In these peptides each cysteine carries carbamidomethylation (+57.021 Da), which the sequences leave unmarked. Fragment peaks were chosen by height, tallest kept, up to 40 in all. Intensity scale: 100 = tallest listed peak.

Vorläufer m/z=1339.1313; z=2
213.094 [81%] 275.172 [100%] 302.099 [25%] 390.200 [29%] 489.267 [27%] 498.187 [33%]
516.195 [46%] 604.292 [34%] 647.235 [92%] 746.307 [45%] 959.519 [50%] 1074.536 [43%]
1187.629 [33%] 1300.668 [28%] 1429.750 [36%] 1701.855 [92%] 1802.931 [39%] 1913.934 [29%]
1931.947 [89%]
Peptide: N[+0.9840]GEVDMVETGSQELIDQVKDVDGAK - 98%
Modifications: deamidation on N1
Molecular formula: C110H181N29O46S
Calculated monoisotopic mass: 2676.2436 Da
Cleavages seen: 14 of 24
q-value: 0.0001
Observed mass: 2676.248 Da
Order taken from the database: N1-E3, V4-D5, G10-Q12, E13-L14, Q17-K19, G23-K25
Peaks accounted for:
mz,ion
275.172,y3 +GAK
390.200,y4 +D
489.267,y5 +V
604.292,y6 +D
959.519,y9 +QVK
1074.536,y10 +D
1187.629,y11 +I
1429.750,y13 +EL
1701.855,y16 +GSQ
1802.931,y17 +T
1931.947,y18 +E
302.099,b3 +N[+0.9840]GE
516.195,b5 +VD
647.235,b6 +M
746.307,b7 +V
1913.934,y18-H2O
498.187,b5-H2O

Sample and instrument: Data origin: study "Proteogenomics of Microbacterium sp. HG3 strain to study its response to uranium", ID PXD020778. organism=Microbacterium sp. Recorded for this sample: strain: HG3. The proteins underwent trypsin digestion. Which instrument? Q Exactive HF.